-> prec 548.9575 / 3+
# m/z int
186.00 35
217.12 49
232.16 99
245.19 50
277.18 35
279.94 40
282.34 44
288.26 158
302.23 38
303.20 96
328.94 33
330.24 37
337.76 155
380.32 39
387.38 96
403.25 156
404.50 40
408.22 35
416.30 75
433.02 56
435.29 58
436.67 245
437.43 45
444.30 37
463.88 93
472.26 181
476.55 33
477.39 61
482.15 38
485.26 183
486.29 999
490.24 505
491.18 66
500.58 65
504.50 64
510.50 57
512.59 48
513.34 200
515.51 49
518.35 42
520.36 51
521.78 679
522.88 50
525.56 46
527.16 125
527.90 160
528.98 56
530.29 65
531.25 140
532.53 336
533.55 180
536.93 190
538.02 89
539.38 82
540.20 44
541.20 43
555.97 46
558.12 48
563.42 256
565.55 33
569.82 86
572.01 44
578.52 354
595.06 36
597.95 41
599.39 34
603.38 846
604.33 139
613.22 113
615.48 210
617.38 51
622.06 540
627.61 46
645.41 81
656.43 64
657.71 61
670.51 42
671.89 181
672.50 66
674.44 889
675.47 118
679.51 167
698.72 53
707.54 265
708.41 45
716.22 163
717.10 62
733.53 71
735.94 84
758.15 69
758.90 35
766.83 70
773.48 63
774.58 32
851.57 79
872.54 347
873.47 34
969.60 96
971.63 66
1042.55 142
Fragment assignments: 288.26 is y2, 337.76 is y6^2, 387.38 is y7^2 or b3, 403.25 is y3, 436.67 is b7^2, 444.30 is y8^2, 472.26 is y4-18, 486.29 is b8^2, 490.24 is y4, 491.18 is y4+i, 521.78 is b9^2, 578.52 is b10^2, 603.38 is y5, 604.33 is y5+i, 622.06 is b11^2, 645.41 is b5, 656.43 is y6-18, 674.44 is y6, 675.47 is y6+i, 679.51 is b12^2, 735.94 is b13^2 or y13-18^2, 773.48 is y7, 774.58 is y7+i, 872.54 is b7, 873.47 is b7+i, 971.63 is b8, 1042.55 is b9
Best candidate: RTEEELNVALSDIR - very strong, 99%
Modified residues: none
Molecular formula: C68H117N21O26
Explained intensity: 55%
Taxon: Trypanosoma brucei
Stretches of unproven order: R1-E5, I13-R14

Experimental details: Species: Trypanosoma brucei brucei TREU927. Affinity-purified small subunit assembly intermediate of the Trypanosoma brucei mitochondrial ribosome was analysed by LC-MS/MS to inventory mitoribosomal proteins and maturation factors. The inventory supported a cryo-EM structure. No comparison groups are designed. The enzyme used for digestion was trypsin. Tandem mass spectra were obtained on LTQ Orbitrap Elite. The fragment scans are low resolution (about ±0.5 m/z).